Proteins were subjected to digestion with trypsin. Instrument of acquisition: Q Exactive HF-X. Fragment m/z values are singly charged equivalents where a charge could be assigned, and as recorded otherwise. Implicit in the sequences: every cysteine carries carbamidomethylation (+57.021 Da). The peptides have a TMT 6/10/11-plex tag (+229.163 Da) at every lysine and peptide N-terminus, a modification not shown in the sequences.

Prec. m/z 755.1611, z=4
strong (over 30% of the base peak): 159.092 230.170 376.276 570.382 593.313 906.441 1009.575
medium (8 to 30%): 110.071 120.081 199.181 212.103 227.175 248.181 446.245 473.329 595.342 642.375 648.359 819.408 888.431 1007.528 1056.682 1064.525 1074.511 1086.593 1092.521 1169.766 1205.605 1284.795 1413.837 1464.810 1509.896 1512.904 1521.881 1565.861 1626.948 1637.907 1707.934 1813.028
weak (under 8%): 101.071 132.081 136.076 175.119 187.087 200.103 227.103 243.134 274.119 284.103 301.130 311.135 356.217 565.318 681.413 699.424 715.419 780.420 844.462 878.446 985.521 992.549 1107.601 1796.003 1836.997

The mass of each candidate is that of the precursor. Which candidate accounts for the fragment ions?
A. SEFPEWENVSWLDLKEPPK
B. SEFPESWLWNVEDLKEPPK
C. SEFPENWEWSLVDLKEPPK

Which one? B, SEFPESWLWNVEDLKEPPK. Matched fragment ions of the b and y series: 10 for A, 17 for B and 10 for C.

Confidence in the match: almost certain
Fragment annotation: 376.276 -> y1 +K; 473.329 -> y2 +P; 570.382 -> y3 +P; 699.424 -> y4 +E; 1056.682 -> y5 +K; 1169.766 -> y6 +L; 1284.795 -> y7 +D; 1413.837 -> y8 +E; 1512.904 -> y9 +V; 1626.948 -> y10 +N; 1813.028 -> y11 +W; 446.245 -> b2 +SE; 593.313 -> b3 +F; 819.408 -> b5 +PE; 906.441 -> b6 +S; 1092.521 -> b7 +W; 1205.605 -> b8 +L; 681.413 -> y4-H2O; 1796.003 -> y11-NH3; 888.431 -> b6-H2O; 1074.511 -> b7-H2O; 565.318 -> a3; 878.446 -> a6; 1064.525 -> a7; 227.103 -> internal PE; 274.119 -> internal SW; 301.130 -> internal WN; 715.419 -> internal EDLK; 120.081 -> immonium F; 159.092 -> immonium W; 230.170 -> tag ion